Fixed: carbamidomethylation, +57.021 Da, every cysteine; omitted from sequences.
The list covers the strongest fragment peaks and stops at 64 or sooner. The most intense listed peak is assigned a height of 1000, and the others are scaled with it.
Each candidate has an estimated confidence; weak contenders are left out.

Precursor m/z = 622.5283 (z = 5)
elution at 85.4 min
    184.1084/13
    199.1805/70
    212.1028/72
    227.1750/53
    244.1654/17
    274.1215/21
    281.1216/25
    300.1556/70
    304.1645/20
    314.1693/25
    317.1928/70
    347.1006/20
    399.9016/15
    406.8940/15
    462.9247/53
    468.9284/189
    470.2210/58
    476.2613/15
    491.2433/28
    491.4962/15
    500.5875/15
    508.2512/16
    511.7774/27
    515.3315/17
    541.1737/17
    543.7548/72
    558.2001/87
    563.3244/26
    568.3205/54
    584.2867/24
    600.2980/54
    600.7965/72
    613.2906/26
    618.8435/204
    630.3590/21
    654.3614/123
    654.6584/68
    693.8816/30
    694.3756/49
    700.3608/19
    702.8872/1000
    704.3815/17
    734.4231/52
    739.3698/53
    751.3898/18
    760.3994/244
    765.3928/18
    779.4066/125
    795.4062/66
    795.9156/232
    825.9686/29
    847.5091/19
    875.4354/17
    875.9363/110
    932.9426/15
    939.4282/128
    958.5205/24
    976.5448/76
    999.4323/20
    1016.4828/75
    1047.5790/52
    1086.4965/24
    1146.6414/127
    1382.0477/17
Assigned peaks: 317.1928 [y3 +AAR], 765.3928 [y7], 511.7774 [y9^2+ +TR], 568.3205 [y10^2+ +L], 618.8435 [y11^2+ +T], 654.3614 [y12^2+ +A], 702.8872 [y13^2+ +P], 468.9284 [y13^3+], 760.3994 [y14^2+ +D], 795.9156 [y15^2+ +A], 875.9363 [y16^2+ +C], 584.2867 [y16^3+], 654.6584 [y18^3+ +PN], 300.1556 [b3 +VAE], 1146.6414 [b11], 693.8816 [y13-H2O^2+], 694.3756 [y13-NH3^2+], 751.3898 [y14-H2O^2+], 184.1084 [internal-PN-CO], 199.1805 [internal-LL-CO], 212.1028 [internal-PN], 227.1750 [internal-LL], 314.1693 [internal-AEL], 347.1006 [internal-CAD], 558.2001 [internal-PNCAD]
Peptide: VAELLLLHGAEPNCADPATLTRPVHDAAR with an M+1 precursor (confidence 70%); or VAELLLLHGAEPN[Deamidated]CADPATLTRPVHDAAR (confidence 15%)

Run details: Source organism: Homo sapiens. Sample details: material: cell lysate tryptic digest; method: 1D RP UHPLC-MS/MS, 180 min gradient. Protease for the digest: trypsin. The data were collected using HCD fragmentation.